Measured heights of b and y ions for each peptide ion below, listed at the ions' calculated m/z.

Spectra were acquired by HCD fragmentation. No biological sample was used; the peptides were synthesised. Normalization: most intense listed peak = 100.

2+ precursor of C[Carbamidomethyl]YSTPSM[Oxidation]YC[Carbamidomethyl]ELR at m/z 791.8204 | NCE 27
175.119 7 y(1)
288.203 5 y(2)
324.101 47 b(2)
411.133 24 b(3)
512.181 4 b(4)
536.234 24 y(8)^2
577.276 6 y(4)
586.757 7 y(9)^2
740.340 7 y(5)
887.375 3 y(6)
974.407 7 y(7)
1071.460 100 y(8)
1172.507 18 y(9)
1259.539 44 y(10)

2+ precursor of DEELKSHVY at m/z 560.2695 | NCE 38
182.081 26 y(1)
245.077 100 b(2)
281.150 16 y(2)
317.171 3 y(5)^2
373.713 2 y(6)^2
374.119 49 b(3)
418.208 15 y(3)
420.198 13 b(7)^2
487.203 9 b(4)
505.241 13 y(4)
615.298 3 b(5)
633.336 12 y(5)
702.330 9 b(6)
746.420 7 y(6)
839.389 15 b(7)
875.462 4 y(7)

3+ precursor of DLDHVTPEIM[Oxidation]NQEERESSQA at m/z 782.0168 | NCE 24
218.114 38 y(2)
305.146 20 y(3)
454.211 12 b(8)^2
481.204 16 b(4)
510.753 18 b(9)^2
580.273 31 b(5)
584.271 63 b(10)^2
589.258 8 y(10)^2
641.293 17 b(11)^2
677.321 12 y(6)
681.320 100 b(6)
705.322 52 b(12)^2
769.843 24 b(13)^2
806.364 21 y(7)
832.365 11 y(14)^2
907.416 64 b(8)
912.415 28 b(15)^2
935.406 30 y(8)
976.936 47 b(16)^2
1020.452 94 b(17)^2
1063.465 12 y(9)
1063.968 58 b(18)^2
1167.535 16 b(10)
1177.508 17 y(10)

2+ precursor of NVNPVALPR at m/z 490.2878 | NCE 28
214.119 43 b(2)
272.172 7 y(2)
326.711 17 y(6)^2
328.162 14 b(3)
383.732 14 y(7)^2
385.256 5 y(3)
456.293 14 y(4)
555.361 7 y(5)
652.414 100 y(6)
766.457 82 y(7)

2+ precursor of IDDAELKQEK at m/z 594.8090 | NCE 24
229.118 22 b(2)
344.145 22 b(3)
480.753 100 y(8)^2
532.309 11 y(4)
538.267 67 y(9)^2
544.225 11 b(5)
645.393 22 y(5)
774.436 22 y(6)
845.473 22 y(7)
960.500 33 y(8)
1042.505 11 b(9)
1075.527 22 y(9)

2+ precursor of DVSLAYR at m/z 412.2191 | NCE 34
175.119 32 y(1)
215.103 27 b(2)
302.135 6 b(3)
338.182 10 y(2)
409.219 37 y(3)
522.303 16 y(4)
609.336 100 y(5)